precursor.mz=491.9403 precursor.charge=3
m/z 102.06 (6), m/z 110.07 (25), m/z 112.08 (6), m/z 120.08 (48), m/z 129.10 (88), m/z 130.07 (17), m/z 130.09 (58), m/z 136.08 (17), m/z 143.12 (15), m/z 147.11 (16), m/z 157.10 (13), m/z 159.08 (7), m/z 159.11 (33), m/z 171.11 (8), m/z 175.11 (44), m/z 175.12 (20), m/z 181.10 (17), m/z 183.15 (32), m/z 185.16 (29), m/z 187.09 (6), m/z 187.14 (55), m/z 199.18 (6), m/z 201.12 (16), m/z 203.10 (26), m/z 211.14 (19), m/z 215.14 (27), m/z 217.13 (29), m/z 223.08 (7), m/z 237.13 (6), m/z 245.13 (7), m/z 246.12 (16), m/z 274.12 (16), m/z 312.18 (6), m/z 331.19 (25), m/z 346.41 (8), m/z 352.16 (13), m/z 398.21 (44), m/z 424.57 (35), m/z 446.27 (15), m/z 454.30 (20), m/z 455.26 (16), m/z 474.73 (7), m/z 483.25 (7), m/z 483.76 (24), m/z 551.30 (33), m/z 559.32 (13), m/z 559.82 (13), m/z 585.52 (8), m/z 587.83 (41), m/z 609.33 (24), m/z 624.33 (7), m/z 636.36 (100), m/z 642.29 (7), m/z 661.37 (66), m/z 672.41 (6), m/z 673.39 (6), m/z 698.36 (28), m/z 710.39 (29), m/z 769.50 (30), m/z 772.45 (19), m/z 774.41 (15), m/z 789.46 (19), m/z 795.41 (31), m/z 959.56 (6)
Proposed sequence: TTPGGTGIKPFLER
Estimated probability: 99%
Alternatives: none found
Monoisotopic mass: 1472.7987 Da | Intensity explained: 32% | From protein: Anillin (ANLN, Q9NQW6) | Residues: 363-376 | Taxon: Homo sapiens | Observed mass: 1472.799 Da
Marked peaks:
y1 +R: 175.12
y5: 661.37
y5++: 331.19
y6 +K: 789.46
y8 +GI: 959.56
y10++ +GT: 559.32
y11++ +G: 587.83
y12++ +P: 636.36
y12+++: 424.57
b2 +TT: 203.10
a2: 175.11
imm. E: 102.06
imm. F: 120.08
y10++ isotope: 559.82

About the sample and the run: The sample derives from Homo sapiens. Sample details: run type: fraction series; strain: Hep3B; material: cells; health: hepatocellular carcinoma; method: Q Exactive, data-dependent LC-MS/MS; fraction: fraction 8. The fragments were produced by HCD.